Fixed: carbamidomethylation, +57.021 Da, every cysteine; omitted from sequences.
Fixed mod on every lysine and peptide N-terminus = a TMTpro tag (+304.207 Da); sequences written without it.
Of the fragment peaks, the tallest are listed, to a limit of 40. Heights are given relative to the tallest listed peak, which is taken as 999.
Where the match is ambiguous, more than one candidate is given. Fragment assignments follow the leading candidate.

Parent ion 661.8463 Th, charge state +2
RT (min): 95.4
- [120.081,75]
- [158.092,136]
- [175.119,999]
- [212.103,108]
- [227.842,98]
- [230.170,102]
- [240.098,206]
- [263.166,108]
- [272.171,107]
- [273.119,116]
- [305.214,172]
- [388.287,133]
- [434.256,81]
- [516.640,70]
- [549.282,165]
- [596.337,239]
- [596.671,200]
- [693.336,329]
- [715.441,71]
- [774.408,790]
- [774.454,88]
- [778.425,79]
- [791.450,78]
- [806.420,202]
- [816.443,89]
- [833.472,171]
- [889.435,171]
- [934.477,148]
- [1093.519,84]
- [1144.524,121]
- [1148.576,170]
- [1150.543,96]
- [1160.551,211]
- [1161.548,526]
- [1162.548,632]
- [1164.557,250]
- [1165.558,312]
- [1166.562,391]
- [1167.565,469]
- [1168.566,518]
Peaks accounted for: 158.092 = y1-NH3+ | 175.119 = y1+ | 273.119 = y2-NH3+ | 305.214 = tag ion | 434.256 = b1+ | 549.282 = b2+ | 693.336 = b4+ | 774.408 = y7+ | 778.425 = a5+ | 806.420 = b5+ | 889.435 = y8+ | 934.477 = b6+ | 1148.576 = b8+
Interpretation: EDSGIQVDR
Confidence in the match: near certain, 99%
Monoisotopic mass: 1321.6798 Da
Precursor error: -1.4 ppm
Explained intensity: 39%
Backbone bonds with an ion: 6 of 8
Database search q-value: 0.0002
Precursor neutral mass: 1321.678 Da

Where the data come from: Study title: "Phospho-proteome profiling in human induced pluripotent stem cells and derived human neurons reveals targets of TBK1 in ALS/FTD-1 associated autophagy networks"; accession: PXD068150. The sample under study is from Homo sapiens. Conditions of this sample: method: TMTpro 18-plex, Orbitrap HCD MS2. Digestion protease: trypsin. Spectra were acquired by HCD fragmentation.